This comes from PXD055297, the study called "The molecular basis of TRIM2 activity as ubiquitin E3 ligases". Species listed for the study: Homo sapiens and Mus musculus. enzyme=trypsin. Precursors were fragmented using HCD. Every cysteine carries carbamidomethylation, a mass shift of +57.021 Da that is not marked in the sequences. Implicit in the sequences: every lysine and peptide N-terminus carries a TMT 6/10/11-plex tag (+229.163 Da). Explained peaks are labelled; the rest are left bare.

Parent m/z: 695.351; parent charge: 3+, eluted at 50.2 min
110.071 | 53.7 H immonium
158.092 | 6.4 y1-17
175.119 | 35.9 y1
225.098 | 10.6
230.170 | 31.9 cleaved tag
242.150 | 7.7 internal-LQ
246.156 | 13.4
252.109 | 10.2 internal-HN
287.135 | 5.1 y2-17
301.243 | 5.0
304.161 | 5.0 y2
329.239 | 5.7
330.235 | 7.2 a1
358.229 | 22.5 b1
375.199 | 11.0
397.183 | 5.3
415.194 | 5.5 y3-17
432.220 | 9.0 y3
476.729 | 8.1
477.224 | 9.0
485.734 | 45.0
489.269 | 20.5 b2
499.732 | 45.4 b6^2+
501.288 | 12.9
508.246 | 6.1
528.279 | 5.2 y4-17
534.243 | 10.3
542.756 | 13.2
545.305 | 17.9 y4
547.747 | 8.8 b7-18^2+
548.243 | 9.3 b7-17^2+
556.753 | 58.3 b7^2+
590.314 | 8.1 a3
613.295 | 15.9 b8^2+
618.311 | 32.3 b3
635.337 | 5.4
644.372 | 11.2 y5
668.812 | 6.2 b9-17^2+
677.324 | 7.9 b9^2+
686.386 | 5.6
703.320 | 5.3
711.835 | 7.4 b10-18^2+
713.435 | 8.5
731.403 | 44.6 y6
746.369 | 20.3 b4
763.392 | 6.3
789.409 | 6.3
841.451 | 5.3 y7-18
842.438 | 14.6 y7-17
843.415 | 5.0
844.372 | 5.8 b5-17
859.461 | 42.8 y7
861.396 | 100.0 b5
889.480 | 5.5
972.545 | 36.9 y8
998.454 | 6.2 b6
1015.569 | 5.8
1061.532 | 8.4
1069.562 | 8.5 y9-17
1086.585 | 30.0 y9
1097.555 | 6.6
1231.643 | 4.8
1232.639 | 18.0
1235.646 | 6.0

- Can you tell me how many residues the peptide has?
  15 residues in total.

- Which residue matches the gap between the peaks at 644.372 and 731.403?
  The difference is 87.031, which corresponds to serine (S), residue mass 87.032.

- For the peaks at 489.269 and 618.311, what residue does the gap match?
  The observed gap, 129.042, agrees with the residue mass of glutamate (E), 129.043.

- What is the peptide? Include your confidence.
  QMEQDHNLQSVLQER
Conf.: 99%

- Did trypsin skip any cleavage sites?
  There are none.

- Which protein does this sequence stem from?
  ATP-dependent RNA helicase A (Dhx9, O70133, Mus musculus), residues 373 to 387.